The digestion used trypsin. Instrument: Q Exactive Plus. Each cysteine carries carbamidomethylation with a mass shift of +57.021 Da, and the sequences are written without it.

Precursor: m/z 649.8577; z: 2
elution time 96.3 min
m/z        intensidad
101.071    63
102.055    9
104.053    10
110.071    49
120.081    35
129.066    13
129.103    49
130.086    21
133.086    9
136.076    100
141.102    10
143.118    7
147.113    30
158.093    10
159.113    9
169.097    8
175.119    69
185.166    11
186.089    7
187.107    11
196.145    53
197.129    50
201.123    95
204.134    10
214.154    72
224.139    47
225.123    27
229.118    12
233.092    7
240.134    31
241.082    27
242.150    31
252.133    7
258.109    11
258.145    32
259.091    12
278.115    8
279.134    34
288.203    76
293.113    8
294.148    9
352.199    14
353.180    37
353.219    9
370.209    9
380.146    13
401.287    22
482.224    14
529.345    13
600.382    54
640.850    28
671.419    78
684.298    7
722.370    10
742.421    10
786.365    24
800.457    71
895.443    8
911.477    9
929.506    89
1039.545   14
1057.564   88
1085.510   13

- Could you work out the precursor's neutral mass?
  1297.701 Da, calculated as (m/z − 1.00728) × 2.

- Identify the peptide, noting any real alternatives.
  QLQEEAAQLIR, 0.99

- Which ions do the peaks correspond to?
  101.071 is a(1) | 102.055 is imm E | 158.093 is y(1)-NH3 | 175.119 is y(1) | 214.154 is a(2) | 224.139 is b(2)-H2O | 225.123 is b(2)-NH3 | 241.082 is internal-EE-H2O | 242.150 is b(2) | 258.109 is internal-QE | 259.091 is internal-EE | 288.203 is y(2) | 352.199 is b(3)-H2O | 353.180 is b(3)-NH3 | 370.209 is b(3) | 401.287 is y(3) | 482.224 is b(4)-NH3 | 529.345 is y(4) | 600.382 is y(5) | 640.850 is precursor-H2O(2+) | 671.419 is y(6) | 800.457 is y(7) | 929.506 is y(8) | 1039.545 is y(9)-H2O | 1057.564 is y(9)

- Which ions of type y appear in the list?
  y1, y2, y3, y4, y5, y6, y7, y8 and y9.

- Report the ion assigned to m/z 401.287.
  The peak at m/z 401.287 is y(3): the last 3 residues (LIR), charge 1+.

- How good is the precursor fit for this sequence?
  The theoretical value, m/z 649.8568, yields a relative error of +1.4 ppm.

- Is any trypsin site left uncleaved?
  None present.